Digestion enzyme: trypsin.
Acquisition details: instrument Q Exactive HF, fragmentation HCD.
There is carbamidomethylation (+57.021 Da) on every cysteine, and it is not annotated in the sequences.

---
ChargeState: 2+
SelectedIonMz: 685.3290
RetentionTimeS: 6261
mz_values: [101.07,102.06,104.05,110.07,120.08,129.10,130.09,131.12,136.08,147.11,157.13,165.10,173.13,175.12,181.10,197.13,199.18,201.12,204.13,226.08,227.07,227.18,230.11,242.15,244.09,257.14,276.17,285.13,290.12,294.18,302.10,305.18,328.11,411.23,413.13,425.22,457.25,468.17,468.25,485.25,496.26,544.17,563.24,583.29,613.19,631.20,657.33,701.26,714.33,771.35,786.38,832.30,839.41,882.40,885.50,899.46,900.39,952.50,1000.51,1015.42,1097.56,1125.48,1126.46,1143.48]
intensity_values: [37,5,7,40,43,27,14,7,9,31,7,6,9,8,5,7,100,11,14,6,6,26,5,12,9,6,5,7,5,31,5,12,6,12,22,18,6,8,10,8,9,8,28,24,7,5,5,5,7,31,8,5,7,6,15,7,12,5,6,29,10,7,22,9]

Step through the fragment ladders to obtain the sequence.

The precursor sits at m/z 685.3290 with charge 2+, so the neutral mass is 1368.643 Da.

Reading from the C-terminal end, the y series starts at water plus a proton (19.018):
y1 147.11: +128.09 = K
y2 294.18: +147.07 = F
y3 425.22: +131.04 = M
y4 496.26: +71.04 = A
y5 583.29: +87.03 = S
y6 714.33: +131.04 = M
y7 771.35: +57.02 = G
y8 900.39: +129.04 = E
y9 1015.42: +115.03 = a gap consistent with D
y10 1143.48: +128.06 = Q
The last y ion falls 226.17 short of MH+, which corresponds to a gap consistent with L/I + L/I

Putting the steps together: [226.17 Da]Q[115.03 Da]EGMSAMFK. This is not a full sequence.

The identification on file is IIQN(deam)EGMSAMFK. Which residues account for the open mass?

II weighs 226.168, for the gap of 226.17.
N(deam) weighs 115.027, for the gap of 115.03.
The peptide's calculated mass is 1368.642 Da.

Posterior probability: 99%
Labelled peaks:
147.11,y1
294.18,y2
425.22,y3
496.26,y4
583.29,y5
714.33,y6
771.35,y7
900.39,y8
1015.42,y9
1143.48,y10
227.18,b2
129.10,y1-H2O
130.09,y1-NH3
276.17,y2-H2O
1125.48,y10-H2O
1126.46,y10-NH3
563.24,y10-H2O++
199.18,a2
242.15,internal-IQ
244.09,internal-QN(deam)
290.12,internal-MSA
302.10,internal-N(deam)EG
101.07,imm. Q
102.06,imm. E
104.05,imm. M
120.08,imm. F